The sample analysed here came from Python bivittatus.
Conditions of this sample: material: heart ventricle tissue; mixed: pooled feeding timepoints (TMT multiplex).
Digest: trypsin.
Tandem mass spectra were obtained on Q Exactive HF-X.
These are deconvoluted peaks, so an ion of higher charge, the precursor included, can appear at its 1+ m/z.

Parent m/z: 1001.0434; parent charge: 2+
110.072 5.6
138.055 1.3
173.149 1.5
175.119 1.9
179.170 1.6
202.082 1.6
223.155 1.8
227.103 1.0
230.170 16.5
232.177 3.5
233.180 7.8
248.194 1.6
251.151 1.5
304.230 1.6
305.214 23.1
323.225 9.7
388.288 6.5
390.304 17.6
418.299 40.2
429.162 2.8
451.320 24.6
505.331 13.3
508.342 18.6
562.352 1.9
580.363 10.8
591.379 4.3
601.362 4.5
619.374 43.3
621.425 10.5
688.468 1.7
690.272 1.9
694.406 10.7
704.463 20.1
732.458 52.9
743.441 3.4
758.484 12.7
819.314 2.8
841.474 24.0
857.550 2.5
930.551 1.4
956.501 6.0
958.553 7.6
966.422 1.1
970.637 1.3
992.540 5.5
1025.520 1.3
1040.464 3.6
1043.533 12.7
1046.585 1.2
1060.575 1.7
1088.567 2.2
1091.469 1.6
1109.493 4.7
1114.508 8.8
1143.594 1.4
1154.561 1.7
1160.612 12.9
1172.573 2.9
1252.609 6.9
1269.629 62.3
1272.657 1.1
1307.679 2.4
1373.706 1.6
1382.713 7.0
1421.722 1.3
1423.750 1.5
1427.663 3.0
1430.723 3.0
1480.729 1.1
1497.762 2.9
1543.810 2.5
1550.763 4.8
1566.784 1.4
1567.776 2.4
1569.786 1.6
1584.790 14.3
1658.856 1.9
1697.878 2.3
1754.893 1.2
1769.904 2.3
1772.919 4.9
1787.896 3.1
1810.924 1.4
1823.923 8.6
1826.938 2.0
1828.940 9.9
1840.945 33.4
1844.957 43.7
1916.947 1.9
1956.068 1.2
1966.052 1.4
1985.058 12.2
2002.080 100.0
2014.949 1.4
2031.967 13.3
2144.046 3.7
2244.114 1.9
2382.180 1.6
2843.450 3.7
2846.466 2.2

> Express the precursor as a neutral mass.
The value is 2000.072 Da, the product of (m/z − 1.00728) and 2.

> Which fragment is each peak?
[(451.32, "y1+ +K[TMTpro]"), (580.36, "y2+ +E"), (694.41, "y3+ +N"), (841.47, "y4+ +F"), (956.50, "y5+ +D"), (1043.53, "y6+ +S"), (1172.57, "y7+ +E"), (1269.63, "y8+ +P"), (1382.71, "y9+ +L"), (418.30, "b1+ +[TMTpro]-I"), (505.33, "b2+ +S"), (619.37, "b3+ +N"), (732.46, "b4+ +L"), (958.55, "b6+ +PE"), (1160.61, "b8+ +SD"), (1307.68, "b9+ +F"), (1421.72, "b10+ +N"), (1550.76, "b11+ +E"), (562.35, "y2-H2O+"), (1025.52, "y6-H2O+"), (1154.56, "y7-H2O+"), (1252.61, "y8-NH3+"), (601.36, "b3-H2O+"), (1143.59, "b8-NH3+"), (390.30, "a1+"), (591.38, "a3+"), (704.46, "a4+"), (202.08, "internal-SN"), (227.10, "internal-PE"), (429.16, "internal-PESD"), (690.27, "internal-PESDFN"), (305.21, "tag ion")]

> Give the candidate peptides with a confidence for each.
[TMTpro]-ISNLPESDFNEK[TMTpro]
Assignment confidence: 99%

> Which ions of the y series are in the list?
y1, y2, y3, y4, y5, y6, y7, y8 and y9.

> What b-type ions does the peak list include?
b1, b2, b3, b4, b6, b8, b9, b10 and b11.

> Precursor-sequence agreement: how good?
That is an error of +0.5 ppm, since the calculated m/z is 1001.0429.